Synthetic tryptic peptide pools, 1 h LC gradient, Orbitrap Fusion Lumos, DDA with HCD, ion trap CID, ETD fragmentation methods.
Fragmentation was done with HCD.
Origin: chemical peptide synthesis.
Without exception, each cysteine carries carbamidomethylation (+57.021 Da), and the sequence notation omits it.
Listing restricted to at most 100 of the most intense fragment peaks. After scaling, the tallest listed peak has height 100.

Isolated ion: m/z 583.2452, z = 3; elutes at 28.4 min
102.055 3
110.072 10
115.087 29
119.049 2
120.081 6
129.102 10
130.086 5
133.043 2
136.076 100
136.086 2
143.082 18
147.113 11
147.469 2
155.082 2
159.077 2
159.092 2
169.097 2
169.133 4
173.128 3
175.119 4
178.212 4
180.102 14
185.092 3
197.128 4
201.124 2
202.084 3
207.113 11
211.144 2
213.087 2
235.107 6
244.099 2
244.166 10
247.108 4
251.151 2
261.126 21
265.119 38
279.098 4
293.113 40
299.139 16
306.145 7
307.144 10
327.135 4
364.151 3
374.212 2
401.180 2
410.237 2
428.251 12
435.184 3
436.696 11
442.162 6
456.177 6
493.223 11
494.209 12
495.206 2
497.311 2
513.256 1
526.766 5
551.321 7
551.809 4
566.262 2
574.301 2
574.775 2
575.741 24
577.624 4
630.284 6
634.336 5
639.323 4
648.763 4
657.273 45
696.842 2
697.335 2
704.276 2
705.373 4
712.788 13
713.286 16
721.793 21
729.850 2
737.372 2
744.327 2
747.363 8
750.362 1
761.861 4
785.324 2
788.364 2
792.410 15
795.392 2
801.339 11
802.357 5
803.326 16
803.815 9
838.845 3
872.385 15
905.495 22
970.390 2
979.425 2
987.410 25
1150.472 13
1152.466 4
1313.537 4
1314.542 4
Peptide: AAYEYYDAGNHWCK, 99%
Modifications: only the fixed ones | Formula: C79H102N20O24S | Monoisotopic mass: 1746.7097 Da | Bond coverage: 13 of 13 | Residues whose order the peaks leave open: none
Annotated peaks:
147.113	y1
307.144	y2
493.223	y3
630.284	y4
744.327	y5
401.180	y6(2+)
872.385	y7
436.696	y7(2+)
987.410	y8
494.209	y8(2+)
1150.472	y9
575.741	y9(2+)
1313.537	y10
657.273	y10(2+)
721.793	y11(2+)
803.326	y12(2+)
838.845	y13(2+)
143.082	b2
306.145	b3
435.184	b4
129.102	y1-H2O
130.086	y1-NH3
364.151	y5-NH3(2+)
970.390	y8-NH3
648.763	y10-NH3(2+)
713.286	y11-NH3(2+)
712.788	b12-NH3(2+)
115.087	a2
207.113	int(AY-CO)
235.107	int(AY)
265.119	int(YE-CO)
279.098	int(YD)
293.113	int(YE)
299.139	int(YY-CO)
327.135	int(YY)
442.162	int(YYD)
456.177	int(YEY)
495.206	int(GNHW)
102.055	imm E
110.072	imm H
133.043	imm C(cam)
136.076	imm Y
159.092	imm W
803.815	y12(2+) 13C
1314.542	y10 13C